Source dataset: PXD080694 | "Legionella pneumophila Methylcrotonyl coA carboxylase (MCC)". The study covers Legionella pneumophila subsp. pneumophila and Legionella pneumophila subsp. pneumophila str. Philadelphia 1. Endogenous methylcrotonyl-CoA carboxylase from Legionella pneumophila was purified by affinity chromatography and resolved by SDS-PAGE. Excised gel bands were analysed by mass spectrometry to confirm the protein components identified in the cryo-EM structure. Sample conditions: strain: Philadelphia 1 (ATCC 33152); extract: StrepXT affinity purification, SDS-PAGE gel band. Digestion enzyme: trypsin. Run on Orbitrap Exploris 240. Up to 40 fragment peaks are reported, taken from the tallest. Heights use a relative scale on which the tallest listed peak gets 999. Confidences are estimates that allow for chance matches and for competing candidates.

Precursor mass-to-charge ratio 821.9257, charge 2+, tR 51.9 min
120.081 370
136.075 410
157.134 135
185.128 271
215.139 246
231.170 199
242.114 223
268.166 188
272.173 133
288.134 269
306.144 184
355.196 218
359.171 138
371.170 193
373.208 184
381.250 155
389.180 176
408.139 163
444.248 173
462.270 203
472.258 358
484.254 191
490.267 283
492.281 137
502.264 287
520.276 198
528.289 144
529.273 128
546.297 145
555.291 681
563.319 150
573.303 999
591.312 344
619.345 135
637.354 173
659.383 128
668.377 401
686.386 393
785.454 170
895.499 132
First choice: no peptide assigned
Measured neutral mass: 1641.837 Da